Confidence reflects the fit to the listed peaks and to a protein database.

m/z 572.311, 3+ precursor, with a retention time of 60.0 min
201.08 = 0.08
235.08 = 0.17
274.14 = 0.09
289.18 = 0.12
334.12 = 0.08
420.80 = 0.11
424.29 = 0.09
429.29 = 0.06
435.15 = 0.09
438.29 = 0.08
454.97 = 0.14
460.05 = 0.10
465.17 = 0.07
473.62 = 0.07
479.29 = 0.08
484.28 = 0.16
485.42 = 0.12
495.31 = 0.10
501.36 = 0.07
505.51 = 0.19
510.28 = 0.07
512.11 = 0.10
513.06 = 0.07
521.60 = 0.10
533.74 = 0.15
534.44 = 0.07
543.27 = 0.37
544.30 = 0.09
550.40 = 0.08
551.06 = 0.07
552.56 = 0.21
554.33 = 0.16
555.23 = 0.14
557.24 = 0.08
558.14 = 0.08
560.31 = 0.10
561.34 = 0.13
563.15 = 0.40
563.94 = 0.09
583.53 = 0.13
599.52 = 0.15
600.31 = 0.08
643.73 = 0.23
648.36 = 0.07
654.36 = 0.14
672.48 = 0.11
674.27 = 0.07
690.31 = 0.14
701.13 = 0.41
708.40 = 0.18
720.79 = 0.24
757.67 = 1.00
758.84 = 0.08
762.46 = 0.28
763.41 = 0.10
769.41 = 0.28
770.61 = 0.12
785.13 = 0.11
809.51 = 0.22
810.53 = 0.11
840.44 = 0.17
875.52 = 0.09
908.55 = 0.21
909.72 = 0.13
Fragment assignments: 484.28 is y4 | 654.36 is y6 | 769.41 is y7 | 840.44 is y8 | 420.80 is y8^2+ | 543.27 is y14^3+ | 599.52 is b5 | 762.46 is b6 | 875.52 is b7 | 438.29 is b7^2+ | 785.13 is b14^2+ | 429.29 is b7-H2O^2+ | 763.41 is b6 M+1
Suggested sequence: SRELLYLADAVAHEK (prob. 99%)
Modifications: none
Molecular formula: C76H123N21O24
Calculated mass: 1713.9050 Da
Backbone bonds with an ion: 8 of 14
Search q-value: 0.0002
Source protein: Transcription termination/antitermination protein NusA (nusA, A0A1E7YJS0)
Location: 2-16
Protein's organism: Acidithiobacillus caldus
Precursor neutral mass: 1713.911 Da

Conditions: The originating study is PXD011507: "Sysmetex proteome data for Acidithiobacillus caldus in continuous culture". The sample is from Acidithiobacillus caldus. The sample: strain: DSM 8584; genome: GCF_000175575.2; setting: axenic continuous culture, 38 °C; medium: Mackintosh basal salt medium with 5 mM potassium tetrathionate, pH 2.0. Protease: trypsin. Which instrument and fragmentation? LTQ Orbitrap Elite and CID. The fragment scans are low resolution (about ±0.5 m/z).